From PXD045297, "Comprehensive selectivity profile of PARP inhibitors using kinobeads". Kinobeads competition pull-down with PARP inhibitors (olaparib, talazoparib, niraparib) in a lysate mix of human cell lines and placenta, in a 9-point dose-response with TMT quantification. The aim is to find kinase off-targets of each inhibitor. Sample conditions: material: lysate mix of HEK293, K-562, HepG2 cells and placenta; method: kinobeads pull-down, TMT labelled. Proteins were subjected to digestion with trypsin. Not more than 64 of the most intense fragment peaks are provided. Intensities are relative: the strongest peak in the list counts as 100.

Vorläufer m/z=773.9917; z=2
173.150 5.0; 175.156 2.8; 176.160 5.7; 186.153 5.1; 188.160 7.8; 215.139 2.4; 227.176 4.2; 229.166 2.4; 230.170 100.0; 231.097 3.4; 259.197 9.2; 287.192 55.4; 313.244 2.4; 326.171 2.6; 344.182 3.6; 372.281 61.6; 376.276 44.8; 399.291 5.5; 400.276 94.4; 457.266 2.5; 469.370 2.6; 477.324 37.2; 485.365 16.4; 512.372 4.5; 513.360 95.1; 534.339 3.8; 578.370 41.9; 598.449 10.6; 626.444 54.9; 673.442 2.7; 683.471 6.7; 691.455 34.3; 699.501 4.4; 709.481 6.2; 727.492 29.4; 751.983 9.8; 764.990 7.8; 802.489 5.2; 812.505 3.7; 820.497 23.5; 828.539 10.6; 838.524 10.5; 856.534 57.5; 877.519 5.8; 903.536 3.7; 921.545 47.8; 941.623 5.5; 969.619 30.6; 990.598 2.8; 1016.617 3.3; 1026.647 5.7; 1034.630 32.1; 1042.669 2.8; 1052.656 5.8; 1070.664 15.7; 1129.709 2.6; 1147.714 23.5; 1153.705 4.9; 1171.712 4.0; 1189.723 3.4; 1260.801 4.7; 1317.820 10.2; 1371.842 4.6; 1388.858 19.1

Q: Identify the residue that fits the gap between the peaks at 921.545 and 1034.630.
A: The difference is 113.085, which corresponds to leucine or isoleucine (L/I), residue mass 113.084.

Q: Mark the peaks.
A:
376.276  y1
477.324  y2
578.370  y3
691.455  y4
820.497  y5
921.545  y6
1034.630  y7
1147.714  y8
1260.801  y9
287.192  b1
400.276  b2
513.360  b3
626.444  b4
727.492  b5
856.534  b6
969.619  b7
1070.664  b8
1171.712  b9
673.442  y4-H2O
802.489  y5-H2O
903.536  y6-H2O
1016.617  y7-H2O
1129.709  y8-H2O
709.481  b5-H2O
838.524  b6-H2O
1052.656  b8-H2O
1153.705  b9-H2O
259.197  a1
372.281  a2
485.365  a3
598.449  a4
699.501  a5
828.539  a6
941.623  a7
1042.669  a8
764.990  precursor-H2O^2
215.139  int(LT)
227.176  int(IL)
231.097  int(TE)
326.171  int(LTE-H2O)
344.182  int(LTE)
457.266  int(LLTE)
230.170  cleaved tag

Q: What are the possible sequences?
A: [+229.1629]-GILLTELTTK[+229.1629]
Assignment confidence: secure

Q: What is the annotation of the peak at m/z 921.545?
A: The m/z 921.545 peak is y6, meaning the last 6 residues (TELTTK), charge 1+.